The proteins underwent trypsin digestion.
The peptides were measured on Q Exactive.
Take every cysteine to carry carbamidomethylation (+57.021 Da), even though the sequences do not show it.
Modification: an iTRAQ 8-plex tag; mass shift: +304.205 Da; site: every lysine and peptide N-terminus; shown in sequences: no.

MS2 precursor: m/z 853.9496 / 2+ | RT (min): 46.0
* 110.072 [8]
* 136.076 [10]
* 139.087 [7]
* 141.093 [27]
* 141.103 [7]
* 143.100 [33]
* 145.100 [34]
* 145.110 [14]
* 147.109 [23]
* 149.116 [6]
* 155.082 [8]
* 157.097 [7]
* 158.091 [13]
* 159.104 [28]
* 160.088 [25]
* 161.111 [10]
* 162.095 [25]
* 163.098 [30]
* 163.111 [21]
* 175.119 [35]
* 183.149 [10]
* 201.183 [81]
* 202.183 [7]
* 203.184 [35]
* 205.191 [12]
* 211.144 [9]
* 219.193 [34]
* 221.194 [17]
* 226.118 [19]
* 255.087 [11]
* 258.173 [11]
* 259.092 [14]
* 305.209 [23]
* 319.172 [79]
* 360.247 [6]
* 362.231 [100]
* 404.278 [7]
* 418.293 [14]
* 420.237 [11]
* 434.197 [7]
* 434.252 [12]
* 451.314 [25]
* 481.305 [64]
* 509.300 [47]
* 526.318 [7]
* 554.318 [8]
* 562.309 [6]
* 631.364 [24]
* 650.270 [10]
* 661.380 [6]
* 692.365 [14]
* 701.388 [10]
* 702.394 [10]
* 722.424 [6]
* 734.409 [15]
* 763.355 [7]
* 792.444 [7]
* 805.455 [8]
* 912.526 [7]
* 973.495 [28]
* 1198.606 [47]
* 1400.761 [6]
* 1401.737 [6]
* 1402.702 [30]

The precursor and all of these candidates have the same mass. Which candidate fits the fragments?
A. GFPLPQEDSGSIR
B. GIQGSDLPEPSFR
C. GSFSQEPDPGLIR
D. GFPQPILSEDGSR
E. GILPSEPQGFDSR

Option: D; peptide: GFPQPILSEDGSR.

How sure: 0.99
Ions assigned: 175.119 is y_1 +R, 319.172 is y_3 +GS, 434.197 is y_4 +D, 650.270 is y_6 +SE, 763.355 is y_7 +L, 973.495 is y_9 +PI, 1198.606 is y_11 +PQ, 362.231 is b_1 +G, 509.300 is b_2 +F, 734.409 is b_4 +PQ, 158.091 is y_1-NH3, 481.305 is a_2, 305.209 is cleaved tag